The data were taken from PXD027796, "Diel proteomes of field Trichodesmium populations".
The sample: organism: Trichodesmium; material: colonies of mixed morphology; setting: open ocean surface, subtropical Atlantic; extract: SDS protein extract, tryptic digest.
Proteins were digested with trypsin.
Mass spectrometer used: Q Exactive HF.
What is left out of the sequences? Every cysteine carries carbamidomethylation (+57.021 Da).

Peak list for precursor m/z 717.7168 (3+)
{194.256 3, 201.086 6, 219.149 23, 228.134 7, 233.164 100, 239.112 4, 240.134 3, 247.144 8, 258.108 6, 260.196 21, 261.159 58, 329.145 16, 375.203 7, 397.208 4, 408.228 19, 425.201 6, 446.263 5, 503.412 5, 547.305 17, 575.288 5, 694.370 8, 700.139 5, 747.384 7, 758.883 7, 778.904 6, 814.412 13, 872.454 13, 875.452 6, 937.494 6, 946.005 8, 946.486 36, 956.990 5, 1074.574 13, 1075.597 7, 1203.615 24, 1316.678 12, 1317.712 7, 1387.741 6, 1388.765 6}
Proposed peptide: FLFVQEAIEKAQAETGEIK (confidence 99%)
PTMs: none; Chemical formula: C98H155N23O31; Calculated monoisotopic mass: 2150.1259 Da; Intensity explained: 85%; Backbone bonds with an ion: 12 of 18; Measured neutral mass: 2150.129 Da; Order not fixed by the main ion series: F1-L2, V4-Q5, A7-I8, A13-E14, G16-E17, I18-K19
Fragment matches:
{194.256 3 = unknown, 201.086 6 = int(EA), 219.149 23 = int(FV-CO), 228.134 7 = int(VQ), 233.164 100 = a2+, 239.112 4 = unknown, 240.134 3 = unknown, 247.144 8 = int(FV), 258.108 6 = int(QE), 260.196 21 = y2+, 261.159 58 = b2+, 329.145 16 = int(QEA), 375.203 7 = int(FVQ), 397.208 4 = unknown, 408.228 19 = b3+, 425.201 6 = unknown, 446.263 5 = y4+, 503.412 5 = unknown, 547.305 17 = y5+, 575.288 5 = unknown, 694.370 8 = y13++, 700.139 5 = unknown, 747.384 7 = y7+, 758.883 7 = y14++, 778.904 6 = unknown, 814.412 13 = y15-NH3++, 872.454 13 = y16++, 875.452 6 = y8+, 937.494 6 = y17-NH3++, 946.005 8 = y17++, 946.486 36 = y9+, 956.990 5 = unknown, 1074.574 13 = y10+, 1075.597 7 = unknown, 1203.615 24 = y11+, 1316.678 12 = unknown, 1317.712 7 = unknown, 1387.741 6 = y13+, 1388.765 6 = unknown}